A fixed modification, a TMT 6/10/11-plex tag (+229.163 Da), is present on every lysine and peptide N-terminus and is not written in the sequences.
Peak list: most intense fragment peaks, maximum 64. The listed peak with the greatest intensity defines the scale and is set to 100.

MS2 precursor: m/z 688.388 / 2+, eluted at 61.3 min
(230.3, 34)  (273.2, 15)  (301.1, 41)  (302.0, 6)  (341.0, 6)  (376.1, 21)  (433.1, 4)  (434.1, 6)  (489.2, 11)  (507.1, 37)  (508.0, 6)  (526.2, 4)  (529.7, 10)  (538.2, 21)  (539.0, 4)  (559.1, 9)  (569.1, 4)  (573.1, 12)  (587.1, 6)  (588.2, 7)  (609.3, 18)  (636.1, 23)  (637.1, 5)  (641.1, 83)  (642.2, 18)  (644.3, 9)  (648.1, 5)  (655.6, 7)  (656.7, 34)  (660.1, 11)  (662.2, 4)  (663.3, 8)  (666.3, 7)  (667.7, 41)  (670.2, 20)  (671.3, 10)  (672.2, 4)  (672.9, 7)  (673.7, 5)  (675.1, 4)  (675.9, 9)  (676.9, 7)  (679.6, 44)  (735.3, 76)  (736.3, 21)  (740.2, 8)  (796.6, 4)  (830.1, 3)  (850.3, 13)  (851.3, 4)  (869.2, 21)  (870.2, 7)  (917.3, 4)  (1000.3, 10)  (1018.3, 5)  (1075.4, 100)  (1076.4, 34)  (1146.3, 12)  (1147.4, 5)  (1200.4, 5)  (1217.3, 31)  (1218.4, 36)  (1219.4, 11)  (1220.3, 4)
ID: APQDVEMK
Confidence: 99%
Elemental formula: C54[13C]8H104N12[15N]2O18S; Monoisotopic mass: 1374.7583 Da; Matched intensity: 57%; Cleavages seen: 6 of 7; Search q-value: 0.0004; Precursor neutral mass: 1374.761 Da; Stretches of unproven order: P2-Q3
Ions assigned: 376.1 = y1 | 507.1 = y2 | 636.1 = y3 | 735.3 = y4 | 850.3 = y5 | 1075.4 = y7 | 538.2 = y7++ | 301.1 = b1 | 526.2 = b3 | 641.1 = b4 | 740.2 = b5 | 869.2 = b6 | 1000.3 = b7 | 489.2 = y2-H2O | 679.6 = precursor-H2O++ | 508.0 = y2 iso1 | 637.1 = y3 iso1 | 642.2 = b4 iso1 | 736.3 = y4 iso1 | 870.2 = b6 iso1 | 1076.4 = y7 iso1

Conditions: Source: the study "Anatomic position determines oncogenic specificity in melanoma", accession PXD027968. The sample was prepared from Homo sapiens. The sample: strain: WM3918; material: melanoma cells; genotype: CRKL overexpression; extract: anti-V5 immunoprecipitation; multiplexed groups: V5-tagged CRKL bait (6 replicates) and untagged CRKL control (5 replicates). Digestion was done with trypsin. Acquired on Orbitrap Fusion Lumos with CID. Fragment tolerance: 0.5 m/z.